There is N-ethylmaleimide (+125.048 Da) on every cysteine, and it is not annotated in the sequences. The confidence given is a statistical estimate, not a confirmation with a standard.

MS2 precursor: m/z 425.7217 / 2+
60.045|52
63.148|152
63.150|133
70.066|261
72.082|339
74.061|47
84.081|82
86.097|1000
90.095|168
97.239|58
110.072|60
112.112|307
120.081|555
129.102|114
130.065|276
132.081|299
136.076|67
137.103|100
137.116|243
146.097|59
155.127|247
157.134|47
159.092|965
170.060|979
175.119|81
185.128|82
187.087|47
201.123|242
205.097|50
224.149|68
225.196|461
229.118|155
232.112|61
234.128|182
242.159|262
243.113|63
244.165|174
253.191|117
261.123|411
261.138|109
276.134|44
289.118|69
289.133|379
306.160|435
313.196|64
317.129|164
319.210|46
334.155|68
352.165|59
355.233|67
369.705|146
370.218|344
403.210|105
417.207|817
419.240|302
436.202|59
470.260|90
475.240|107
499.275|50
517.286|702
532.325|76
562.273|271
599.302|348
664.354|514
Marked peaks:
155.127	y(1) +K[+8.0142]
242.159	y(2) +S
313.196	y(3) +A
370.218	y(4) +G
517.286	y(5) +F
664.354	y(6) +F
334.155	b(2) +WF
137.116	y(1)-H2O
224.149	y(2)-H2O
499.275	y(5)-H2O
306.160	a(2)
417.207	precursor-NH3^2+
276.134	internal FGA
352.165	internal FFG
60.045	S immonium
120.081	F immonium
159.092	W immonium
Likeliest peptide: WFFGASK[+8.0142] (firm, 99%)
PTMs: a heavy SILAC label on K7; Formula: C37[13C]6H55N7[15N]2O9; Precursor mass error: +2.8 ppm; Bonds covered: 6 of 6; Source protein: LD05247p (Dmel\CG8839, Q7K2E1); Location: 391-397; Precursor neutral mass: 849.429 Da

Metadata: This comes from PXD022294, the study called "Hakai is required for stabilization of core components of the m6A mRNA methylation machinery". This one is from Drosophila melanogaster. The sample: strain: S2R+; material: cells; silac mix: Hakai knockdown (heavy) vs lacZ control knockdown (light), forward. Proteolysis was carried out with trypsin. Precursors were fragmented using HCD; instrument: Q Exactive Plus.